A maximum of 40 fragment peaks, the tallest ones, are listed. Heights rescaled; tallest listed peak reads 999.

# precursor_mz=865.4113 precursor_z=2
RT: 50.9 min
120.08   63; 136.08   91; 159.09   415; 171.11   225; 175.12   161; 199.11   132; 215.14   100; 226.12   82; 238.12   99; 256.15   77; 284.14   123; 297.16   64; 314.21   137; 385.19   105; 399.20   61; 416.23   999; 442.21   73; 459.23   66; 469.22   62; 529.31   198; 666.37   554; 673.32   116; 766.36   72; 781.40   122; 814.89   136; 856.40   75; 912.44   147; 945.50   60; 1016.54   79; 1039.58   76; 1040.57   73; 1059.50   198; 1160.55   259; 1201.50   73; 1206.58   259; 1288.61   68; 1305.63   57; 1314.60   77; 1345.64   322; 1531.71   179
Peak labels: 175.12 -> y1 | 416.23 -> y4 | 529.31 -> y5 | 666.37 -> y6 | 781.40 -> y7 | 912.44 -> y8 | 1059.50 -> y9 | 1160.55 -> y10 | 1288.61 -> y11 | 1345.64 -> y12 | 673.32 -> y12 2+ | 1531.71 -> y13 | 766.36 -> y13 2+ | 814.89 -> y14 2+ | 199.11 -> b2 | 385.19 -> b3 | 442.21 -> b4 | 1201.50 -> b10 | 1314.60 -> b11 | 399.20 -> y4-NH3 | 171.11 -> a2 | 856.40 -> p-H2O 2+ | 256.15 -> PW-CO internal | 284.14 -> PW internal | 469.22 -> PWGQ internal | 120.08 -> immonium F | 159.09 -> immonium W
Possible identities:
#1 TPWGQTFMDHLPSGR (0.99)
Matched intensity: 80%; Bond coverage: 12 of 14; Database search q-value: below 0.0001

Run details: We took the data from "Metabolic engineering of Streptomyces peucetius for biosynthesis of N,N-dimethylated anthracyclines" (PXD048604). Organism of origin: Streptomyces peucetius subsp. caesius. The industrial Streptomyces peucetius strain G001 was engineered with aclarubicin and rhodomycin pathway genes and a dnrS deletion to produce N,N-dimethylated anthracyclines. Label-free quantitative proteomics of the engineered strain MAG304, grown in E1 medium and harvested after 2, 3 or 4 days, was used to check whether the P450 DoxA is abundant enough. Peptides were generated by digestion with trypsin. Note that the data were acquired on Q Exactive HF with HCD fragmentation.